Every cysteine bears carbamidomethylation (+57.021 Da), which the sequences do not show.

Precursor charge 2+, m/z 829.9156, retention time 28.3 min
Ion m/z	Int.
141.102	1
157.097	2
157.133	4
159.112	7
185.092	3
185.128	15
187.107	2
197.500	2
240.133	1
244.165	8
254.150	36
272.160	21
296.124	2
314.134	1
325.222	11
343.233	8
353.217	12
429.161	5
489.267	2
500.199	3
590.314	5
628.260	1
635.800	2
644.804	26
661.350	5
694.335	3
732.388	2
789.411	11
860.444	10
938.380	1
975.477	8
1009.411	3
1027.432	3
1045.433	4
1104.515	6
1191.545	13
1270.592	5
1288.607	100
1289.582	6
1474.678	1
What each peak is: internal PS-CO at 157.097, a2+ at 157.133, internal SV-CO at 159.112, internal PS at 185.092, b2+ at 185.128, internal SV at 187.107, y2+ at 244.165, b3-H2O+ at 254.150, b3+ at 272.160, internal PSE-H2O at 296.124, internal PSE at 314.134, b4-H2O+ at 353.217, internal PSED at 429.161, y5+ at 489.267, internal PSEDA at 500.199, y6+ at 590.314, y14-H2O++ at 635.800, y14++ at 644.804, y7+ at 661.350, y15++ at 694.335, y8+ at 732.388, y9+ at 789.411, y10+ at 860.444, y11+ at 975.477, y12+ at 1104.515, y13+ at 1191.545, y14-H2O+ at 1270.592, y14+ at 1288.607
Top candidate: LASVPSEDAGAATSSAPK, firm
Modified residues: none | Theoretical neutral mass: 1657.8159 Da | Intensity explained: 88% | Bonds covered: 13 of 17 | Order not shown by the fragments: L1-A2, S14-A16, P17-K18

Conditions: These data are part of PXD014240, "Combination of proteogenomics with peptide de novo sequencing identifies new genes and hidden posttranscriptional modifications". The material is from Sordaria macrospora. Sample conditions: strain: R19027 (wild type); genotype: wild type; genome: PRJNA391581; material: mycelium; time: 7 days; medium: BMM liquid medium; method: trypsin digestion, pH 8. The protein sample was treated with trypsin for digestion.